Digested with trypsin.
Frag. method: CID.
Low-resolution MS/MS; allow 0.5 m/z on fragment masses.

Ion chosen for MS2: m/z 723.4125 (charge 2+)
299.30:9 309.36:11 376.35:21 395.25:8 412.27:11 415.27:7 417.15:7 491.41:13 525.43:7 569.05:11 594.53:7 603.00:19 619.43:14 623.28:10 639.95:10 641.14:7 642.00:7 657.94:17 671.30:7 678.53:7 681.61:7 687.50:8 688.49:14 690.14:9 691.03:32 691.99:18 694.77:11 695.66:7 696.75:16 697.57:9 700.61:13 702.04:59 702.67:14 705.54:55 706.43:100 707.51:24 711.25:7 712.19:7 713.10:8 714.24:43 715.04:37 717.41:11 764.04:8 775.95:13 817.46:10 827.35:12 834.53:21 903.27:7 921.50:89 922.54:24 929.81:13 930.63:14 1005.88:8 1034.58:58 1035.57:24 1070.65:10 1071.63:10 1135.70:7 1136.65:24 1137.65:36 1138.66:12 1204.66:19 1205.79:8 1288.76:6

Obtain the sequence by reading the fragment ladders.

The neutral mass calculated from the precursor m/z 723.4125 and charge 2+ is 1444.810 Da.

The y-ion series, read from the C-terminus, with a start of 19.018 (water plus a proton):
y1 376.35: +357.33 = K(+229.16)
y2 491.41: +115.06 = D
y3 619.43: +128.02 = Q
y4 706.43: +87.00 = S
y5 834.53: +128.10 = Q
y6 921.50: +86.97 = S
y7 1034.58: +113.08 = L/I
y9 1204.66: +170.08 = possibly A + V, or G + L/I (order not shown)
Subtract the last y ion from the whole peptide (MH+): 241.16 = possibly L/I + Q (order not shown)

The b ladder begins at 1.007 (a proton) and is read from the N-terminus:
b ion 299.30: +298.29 = a gap, not read here
b ion 412.27: +112.97 = L/I
b ion 525.43: +113.16 = L/I
b ion 1070.65: +545.22 = a gap, not read here
Subtracting water and the last b ion from MH+: 357.16 = K(+229.16)

Joining the ladders at b 299.30 and y 1204.66: 57.13 = G

What the steps support is <gap 241.16>GLLSQSQDK[TMT6plex]; they leave the rest open. Leu and Ile weigh the same, so both are written L.

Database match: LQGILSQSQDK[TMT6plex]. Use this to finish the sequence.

LQ accounts for the 241.16 gap (calc. 241.143).
Its calculated mass is 1444.809 Da, and the precursor gives 1444.810.

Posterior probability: 0.99
Interpreted peaks:
mz,ion
299.30,b(3)
376.35,y(1)
395.25,b(4)-NH3
412.27,b(4)
491.41,y(2)
525.43,b(5)
603.00,y(9) 2+
619.43,y(3)
688.49,y(4)-H2O
706.43,y(4)
707.51,y(4) 13C
714.24,p-H2O 2+
817.46,y(5)-NH3
834.53,y(5)
921.50,y(6)
922.54,y(6) 13C
1034.58,y(7)
1035.57,y(7) 13C
1070.65,b(10)
1204.66,y(9)
1205.79,y(9) 13C